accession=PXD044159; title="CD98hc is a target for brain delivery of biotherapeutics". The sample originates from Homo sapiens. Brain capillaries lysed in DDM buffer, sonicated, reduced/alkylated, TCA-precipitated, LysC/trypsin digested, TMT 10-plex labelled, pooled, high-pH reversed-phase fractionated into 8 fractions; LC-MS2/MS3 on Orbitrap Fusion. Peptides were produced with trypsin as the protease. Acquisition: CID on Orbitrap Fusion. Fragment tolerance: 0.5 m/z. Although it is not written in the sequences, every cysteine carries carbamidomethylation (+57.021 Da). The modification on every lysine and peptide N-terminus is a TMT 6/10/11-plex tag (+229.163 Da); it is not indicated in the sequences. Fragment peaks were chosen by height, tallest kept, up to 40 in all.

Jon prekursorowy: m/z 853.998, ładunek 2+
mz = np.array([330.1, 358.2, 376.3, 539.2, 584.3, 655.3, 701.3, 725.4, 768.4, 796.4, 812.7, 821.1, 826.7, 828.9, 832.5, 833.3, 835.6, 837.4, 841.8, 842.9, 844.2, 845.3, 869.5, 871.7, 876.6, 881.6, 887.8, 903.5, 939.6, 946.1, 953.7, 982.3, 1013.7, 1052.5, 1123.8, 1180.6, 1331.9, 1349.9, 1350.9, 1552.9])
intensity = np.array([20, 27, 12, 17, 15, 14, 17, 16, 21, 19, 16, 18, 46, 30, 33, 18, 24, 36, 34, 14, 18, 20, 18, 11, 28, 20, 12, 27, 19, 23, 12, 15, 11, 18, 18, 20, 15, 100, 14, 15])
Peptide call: QPQ[+0.9840]AIITWYK
Reliability: 95%
Modified residues: deamidation on Q3 | Molecular formula: C76[13C]8H129N15[15N]2O20 | Monoisotopic mass: 1705.9809 Da | Matched intensity: 49% | Measured neutral mass: 1705.981 Da
Fragment assignments: a(1) = 330.1 | b(1) = 358.2 | y(1) = 376.3 | y(2) = 539.2 | b(3) = 584.3 | b(4) = 655.3 | y(3) = 725.4 | b(5) = 768.4 | y(4) = 826.7 | parent-H2O^2 = 845.3 | b(6) = 881.6 | y(5) = 939.6 | b(7) = 982.3 | y(6) = 1052.5 | y(7) = 1123.8 | b(9) or y(9)-H2O = 1331.9 | y(9) = 1349.9 | y(9) 13C = 1350.9